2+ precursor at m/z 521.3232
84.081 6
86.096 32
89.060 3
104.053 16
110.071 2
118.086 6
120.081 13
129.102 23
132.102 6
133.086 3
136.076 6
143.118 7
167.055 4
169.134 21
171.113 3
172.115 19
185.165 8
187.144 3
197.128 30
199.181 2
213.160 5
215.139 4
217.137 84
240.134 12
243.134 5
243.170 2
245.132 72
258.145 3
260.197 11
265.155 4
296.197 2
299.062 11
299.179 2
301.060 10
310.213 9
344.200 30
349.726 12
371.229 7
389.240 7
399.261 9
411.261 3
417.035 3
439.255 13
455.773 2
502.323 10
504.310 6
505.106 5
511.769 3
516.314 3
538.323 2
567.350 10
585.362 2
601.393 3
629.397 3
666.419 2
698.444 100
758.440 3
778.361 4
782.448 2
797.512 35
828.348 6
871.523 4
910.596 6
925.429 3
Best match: MLVPVIEKL (99%)
Chemical formula: C49H88N10O12S
Explained intensity: 77%
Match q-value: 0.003
Precursor neutral mass: 1040.632 Da
Residues whose order the peaks leave open: none
Labelled peaks: y1 132.10, y2 260.20, y3 389.24, y4 502.32, y5 601.39, y6 698.44, y6++ 349.73, y7 797.51, y7++ 399.26, y8 910.60, b2 245.13, b3 344.20, b7 782.45, b8++ 455.77, y2-NH3 243.17, y3-H2O 371.23, a2 217.14, internal VP-CO 169.13, internal LV-CO 185.17, internal VP 197.13, internal LV 213.16, internal IE-CO 215.14, internal EK-H2O 240.13, internal IE 243.13, internal EK 258.15, internal VPV 296.20, internal LVP 310.21, internal PVIE 439.26, internal PVIEK 567.35, Imm-K-NH3 84.08, Imm-L/I 86.10, Imm-M 104.05

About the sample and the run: The analysed material came from Homo sapiens. Sample details: run type: fraction series; strain: SK-N-MC expressing HLA-A*02:01; material: cells; health: Ewing sarcoma; treatment: interferon gamma; dose: 100 IU/mL; time: 24 h; extract: HLA class I peptides (bb7.2 immunoprecipitation); fraction: 2. The experiment did not involve protease digestion of the sample. Fragment spectra were generated by HCD and measured on Orbitrap Fusion.